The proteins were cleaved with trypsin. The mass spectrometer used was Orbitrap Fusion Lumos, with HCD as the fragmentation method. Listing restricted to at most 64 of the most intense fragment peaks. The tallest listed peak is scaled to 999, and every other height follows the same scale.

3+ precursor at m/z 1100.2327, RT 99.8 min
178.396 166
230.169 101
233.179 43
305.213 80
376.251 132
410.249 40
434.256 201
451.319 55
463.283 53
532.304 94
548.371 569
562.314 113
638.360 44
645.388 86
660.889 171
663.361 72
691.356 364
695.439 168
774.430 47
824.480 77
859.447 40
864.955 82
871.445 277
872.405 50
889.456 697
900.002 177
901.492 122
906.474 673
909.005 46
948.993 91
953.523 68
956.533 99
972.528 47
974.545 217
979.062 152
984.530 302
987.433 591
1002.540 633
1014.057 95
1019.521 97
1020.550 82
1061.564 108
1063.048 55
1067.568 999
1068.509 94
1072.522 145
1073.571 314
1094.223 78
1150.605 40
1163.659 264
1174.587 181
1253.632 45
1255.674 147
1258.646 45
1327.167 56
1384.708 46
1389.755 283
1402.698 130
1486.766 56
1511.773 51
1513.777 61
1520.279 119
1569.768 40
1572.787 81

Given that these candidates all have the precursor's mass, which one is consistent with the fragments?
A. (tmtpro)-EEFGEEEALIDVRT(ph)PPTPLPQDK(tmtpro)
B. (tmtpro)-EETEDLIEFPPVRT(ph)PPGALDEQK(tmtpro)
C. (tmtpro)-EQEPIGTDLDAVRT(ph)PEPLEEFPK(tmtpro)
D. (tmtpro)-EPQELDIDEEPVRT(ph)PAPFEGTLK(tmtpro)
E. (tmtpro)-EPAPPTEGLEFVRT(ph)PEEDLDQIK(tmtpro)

Best fit: C
Ion types: b and y; matched: 2 for A, 3 for B, 17 for C, 4 for D and 3 for E.

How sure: 0.90
Alternative assignments: (tmtpro)-EQEPITGDLDAVRT(ph)PEPLEEFPK(tmtpro) - 0.05
Assignments, taking the likeliest candidate: 1067.57 = parent-H3PO4+++; 906.47 = b14-H3PO4++; 548.37 = y2+; 691.36 = b3+; 1389.76 = y9+; 1163.66 = y7+; 434.26 = b1+; 1174.59 = b8+; 900.00 = y13-H3PO4++; 695.44 = y3+; 1255.67 = y20-H3PO4++; 1402.70 = b10+; 901.49 = b5+; 562.31 = b2+; 1019.52 = b16-H3PO4++; 1014.06 = y15-H3PO4++; 1068.51 = b16++; 948.99 = y13++; 864.96 = b13++; 305.21 = whole tag; 1094.22 = parent-H2O+++; 824.48 = y4+; 663.36 = a3+; 953.52 = y5+; 1327.17 = b21-H3PO4++; 451.32 = y1+; 1063.05 = y15++; 1253.63 = b20-H3PO4++; 1150.61 = y18-H3PO4++